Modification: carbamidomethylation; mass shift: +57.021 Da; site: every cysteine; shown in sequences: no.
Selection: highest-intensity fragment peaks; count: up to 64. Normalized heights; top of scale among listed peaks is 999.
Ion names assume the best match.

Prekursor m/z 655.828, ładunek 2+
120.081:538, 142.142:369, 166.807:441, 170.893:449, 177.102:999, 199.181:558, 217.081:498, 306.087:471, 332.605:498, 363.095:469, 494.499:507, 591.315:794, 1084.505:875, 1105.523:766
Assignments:
y5: 591.315
b2 +TD: 217.081
Rank 1: TDSTTITPTM[Oxidation]VK, 60%
Measured neutral mass: 1309.641 Da

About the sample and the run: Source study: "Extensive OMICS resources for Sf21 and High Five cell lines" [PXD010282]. Organisms in this study: Spodoptera frugiperda and Trichoplusia ni. The sample: strain: High Five; material: cells; extract: tryptic peptides, high pH reversed-phase prefractionated; method: MaxQuant Andromeda peak list, HCD FTMS. Protein digestion was performed with trypsin. Note that fragments of known charge are reported as if singly charged.